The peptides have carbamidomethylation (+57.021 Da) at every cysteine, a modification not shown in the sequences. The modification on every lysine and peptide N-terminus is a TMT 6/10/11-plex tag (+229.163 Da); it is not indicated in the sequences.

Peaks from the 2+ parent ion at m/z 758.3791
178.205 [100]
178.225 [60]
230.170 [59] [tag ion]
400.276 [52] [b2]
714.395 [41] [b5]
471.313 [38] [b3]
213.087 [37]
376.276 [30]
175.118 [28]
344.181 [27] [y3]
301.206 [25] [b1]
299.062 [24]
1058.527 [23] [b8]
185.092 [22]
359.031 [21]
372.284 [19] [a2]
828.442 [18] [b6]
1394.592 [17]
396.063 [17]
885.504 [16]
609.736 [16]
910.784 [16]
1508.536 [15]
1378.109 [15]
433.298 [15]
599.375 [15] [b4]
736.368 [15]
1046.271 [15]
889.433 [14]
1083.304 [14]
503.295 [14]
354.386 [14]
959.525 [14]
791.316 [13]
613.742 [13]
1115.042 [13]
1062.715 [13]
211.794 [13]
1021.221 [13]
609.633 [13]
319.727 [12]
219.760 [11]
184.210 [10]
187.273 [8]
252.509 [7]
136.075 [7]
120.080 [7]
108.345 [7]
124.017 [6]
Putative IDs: {"AVAQDNTENPDL": "99%"}
Modifications: only the fixed ones; Error: +1.4 ppm; Share of listed intensity explained: 31%; Cleavages seen: 8 of 11; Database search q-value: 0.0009; Taxon: Mus musculus; Observed mass: 1514.744 Da; Peptide ends: one end was not made by the enzyme; Residues whose order the peaks leave open: T7-E8, P10-L12

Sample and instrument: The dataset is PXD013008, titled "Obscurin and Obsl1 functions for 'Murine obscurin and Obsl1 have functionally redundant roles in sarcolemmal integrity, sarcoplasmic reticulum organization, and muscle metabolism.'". The sample material stems from Mus musculus. The sample: run type: fraction series; material: tibialis anterior muscle. The protease here was trypsin. The instrument was LTQ Orbitrap Elite, and the fragmentation method was HCD.